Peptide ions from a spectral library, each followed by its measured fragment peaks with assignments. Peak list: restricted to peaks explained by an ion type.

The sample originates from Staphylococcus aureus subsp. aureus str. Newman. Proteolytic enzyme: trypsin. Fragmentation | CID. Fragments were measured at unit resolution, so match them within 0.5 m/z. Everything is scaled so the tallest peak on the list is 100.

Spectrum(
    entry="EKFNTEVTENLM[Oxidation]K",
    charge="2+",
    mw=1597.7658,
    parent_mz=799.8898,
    mzs=[240.20, 294.10, 387.26, 405.20, 501.26, 521.33, 650.39, 731.45, 734.48, 735.72, 749.49, 751.44, 752.47, 791.04, 830.60, 848.45, 850.50, 851.51, 931.53, 979.54, 980.58, 1078.61, 1080.64, 1194.66, 1195.60, 1341.74, 1342.61],
    intensities=[4, 5, 5, 4, 5, 10, 8, 4, 7, 10, 5, 24, 6, 100, 7, 9, 12, 3, 6, 15, 3, 5, 14, 6, 5, 21, 7],
    ion=["b2-H2O", "y2", "b3-H2O", "b3", "b4-H2O", "y4", "y5", "b6-H2O", "y6-NH3", "y12(2+)", "b6", "y6", "y6 M+1", "precursor-H2O(2+)", "b7-H2O", "b7", "y7", "y7 M+1", "b8-H2O", "y8", "y8 M+1", "b9", "y9", "y10", "y10 M+1", "y11", "y11 M+1"]
)
Est. probability: 0.99